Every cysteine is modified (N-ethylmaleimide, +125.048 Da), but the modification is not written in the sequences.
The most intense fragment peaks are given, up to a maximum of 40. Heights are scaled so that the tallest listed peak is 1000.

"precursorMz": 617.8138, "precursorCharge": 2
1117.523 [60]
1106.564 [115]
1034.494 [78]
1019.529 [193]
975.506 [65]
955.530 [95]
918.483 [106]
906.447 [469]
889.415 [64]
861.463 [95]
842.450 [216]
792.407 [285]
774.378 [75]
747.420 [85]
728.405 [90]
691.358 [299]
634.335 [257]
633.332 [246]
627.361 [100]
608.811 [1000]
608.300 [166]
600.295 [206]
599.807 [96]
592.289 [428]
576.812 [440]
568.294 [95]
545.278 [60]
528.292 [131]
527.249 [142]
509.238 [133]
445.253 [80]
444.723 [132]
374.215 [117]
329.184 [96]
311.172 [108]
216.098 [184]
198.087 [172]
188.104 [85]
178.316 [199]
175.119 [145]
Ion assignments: 175.119 -> y1 +R | 374.215 -> y3 +AQ | 445.253 -> y4 +A | 592.289 -> y5 +M[+15.9949] | 691.358 -> y6 +V | 792.407 -> y7 +T | 906.447 -> y8 +N | 1019.529 -> y9 +I | 1106.564 -> y10 +S | 216.098 -> b2 +QS | 329.184 -> b3 +I | 528.292 -> y5-CH4SO | 627.361 -> y6-CH4SO | 728.405 -> y7-CH4SO | 842.450 -> y8-CH4SO | 889.415 -> y8-NH3 | 444.723 -> y8-H2O++ | 955.530 -> y9-CH4SO | 545.278 -> y10-NH3++ | 198.087 -> b2-H2O | 311.172 -> b3-H2O | 527.249 -> b5-NH3 | 188.104 -> a2 | 608.811 -> precursor-H2O++
Candidates:
* QSINTVM[+15.9949]AAQR - 99%
Mods: oxidation on M7
Molecular formula: C49H87N17O18S
Monoisotopic mass: 1233.6136 Da
Matched intensity: 67%
Cleavages seen: 9 of 10
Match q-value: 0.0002
Order not shown by the fragments: A9-Q10

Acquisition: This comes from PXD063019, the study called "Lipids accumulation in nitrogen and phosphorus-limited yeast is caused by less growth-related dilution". Species listed for the study: Yarrowia lipolytica and Rhodotorula toruloides. Conditions of this sample: strain: IFO0880; material: cells; method: label-free data-dependent acquisition, Orbitrap Fusion Lumos. Digested with trypsin. Fragmented by HCD.